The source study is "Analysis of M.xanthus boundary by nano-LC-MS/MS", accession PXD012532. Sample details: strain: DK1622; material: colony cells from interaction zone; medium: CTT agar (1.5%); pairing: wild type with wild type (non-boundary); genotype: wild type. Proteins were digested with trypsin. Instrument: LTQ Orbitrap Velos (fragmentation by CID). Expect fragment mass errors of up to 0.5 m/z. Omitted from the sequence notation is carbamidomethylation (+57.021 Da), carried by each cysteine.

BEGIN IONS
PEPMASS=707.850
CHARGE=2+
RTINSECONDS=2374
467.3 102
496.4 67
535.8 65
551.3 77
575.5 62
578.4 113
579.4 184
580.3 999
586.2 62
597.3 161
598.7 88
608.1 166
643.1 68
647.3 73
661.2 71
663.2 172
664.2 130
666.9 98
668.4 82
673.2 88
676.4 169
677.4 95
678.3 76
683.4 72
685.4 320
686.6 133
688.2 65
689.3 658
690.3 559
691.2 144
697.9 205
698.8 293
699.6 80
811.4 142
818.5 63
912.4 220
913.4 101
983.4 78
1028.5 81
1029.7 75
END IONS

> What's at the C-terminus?
Arginine, symbol R.

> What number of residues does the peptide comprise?
14 residues long.

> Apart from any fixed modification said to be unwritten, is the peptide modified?
No, none.

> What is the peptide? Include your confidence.
1) AEGSSATVDTHIAR (99%)

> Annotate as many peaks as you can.
- 496.4: y4
- 535.8: y10^2
- 579.4: y11^2 or y5-H2O
- 580.3: y5-NH3
- 586.2: b7-H2O
- 597.3: y5
- 608.1: y12^2
- 685.4: b8-H2O
- 686.6: b8-H2O M+1
- 698.8: p-H2O^2
- 811.4: y7
- 818.5: b9
- 912.4: y8
- 913.4: y8 M+1
- 983.4: y9

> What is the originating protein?
Universal stress family protein (MXAN_5113, Q1D256), residues 82 to 95.

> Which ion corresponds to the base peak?
m/z 580.3 is labelled y5-NH3, which refers to the last 5 residues (THIAR), charge 1+ after loss of ammonia.

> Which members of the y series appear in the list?
y4, y5, y7, y8, y9, y10 and y12.

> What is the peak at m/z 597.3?
m/z 597.3 is assigned as y5, that is, the last 5 residues (THIAR), charge 1+.